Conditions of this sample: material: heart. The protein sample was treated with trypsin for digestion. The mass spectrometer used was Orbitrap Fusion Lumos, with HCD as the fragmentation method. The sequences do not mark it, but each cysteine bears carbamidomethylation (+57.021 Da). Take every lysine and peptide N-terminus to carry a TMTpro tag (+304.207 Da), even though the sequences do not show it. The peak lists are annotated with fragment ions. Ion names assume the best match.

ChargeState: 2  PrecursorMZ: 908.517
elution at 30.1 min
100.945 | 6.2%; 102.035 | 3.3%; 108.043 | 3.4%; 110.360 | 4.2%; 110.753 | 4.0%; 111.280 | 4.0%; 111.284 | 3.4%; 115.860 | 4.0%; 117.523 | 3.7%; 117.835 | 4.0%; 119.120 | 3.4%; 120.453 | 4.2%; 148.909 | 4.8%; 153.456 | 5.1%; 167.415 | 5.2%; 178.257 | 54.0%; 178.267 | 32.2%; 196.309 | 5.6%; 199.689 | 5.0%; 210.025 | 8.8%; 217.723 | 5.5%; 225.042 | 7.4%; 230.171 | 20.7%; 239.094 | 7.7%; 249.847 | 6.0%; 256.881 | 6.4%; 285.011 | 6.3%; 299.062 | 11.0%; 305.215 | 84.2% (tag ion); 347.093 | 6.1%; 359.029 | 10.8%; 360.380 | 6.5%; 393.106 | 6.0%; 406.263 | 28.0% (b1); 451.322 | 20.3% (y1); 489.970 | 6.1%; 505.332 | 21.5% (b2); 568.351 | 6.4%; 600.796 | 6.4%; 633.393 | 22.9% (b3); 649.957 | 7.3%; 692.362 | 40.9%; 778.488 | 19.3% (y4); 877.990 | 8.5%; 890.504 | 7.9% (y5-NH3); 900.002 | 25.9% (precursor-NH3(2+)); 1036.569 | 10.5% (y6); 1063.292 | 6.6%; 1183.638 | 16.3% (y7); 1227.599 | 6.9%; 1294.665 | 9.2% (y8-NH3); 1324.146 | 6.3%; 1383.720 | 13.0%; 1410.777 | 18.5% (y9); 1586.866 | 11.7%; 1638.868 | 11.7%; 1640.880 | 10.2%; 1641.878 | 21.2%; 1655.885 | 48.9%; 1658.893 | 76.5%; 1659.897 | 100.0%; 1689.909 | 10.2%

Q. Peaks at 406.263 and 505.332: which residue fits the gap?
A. Observed 99.069, residue mass 99.068, matched to valine (V).

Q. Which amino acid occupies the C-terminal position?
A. Lysine [K].

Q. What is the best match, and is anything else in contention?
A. TVQFEENGRK (confidence 99%)

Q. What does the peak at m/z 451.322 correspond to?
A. Peak m/z 451.322 -> y1: the last residue (K), charge 1+.

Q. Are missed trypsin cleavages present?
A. 1, after R9.

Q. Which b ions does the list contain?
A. b1, b2 and b3.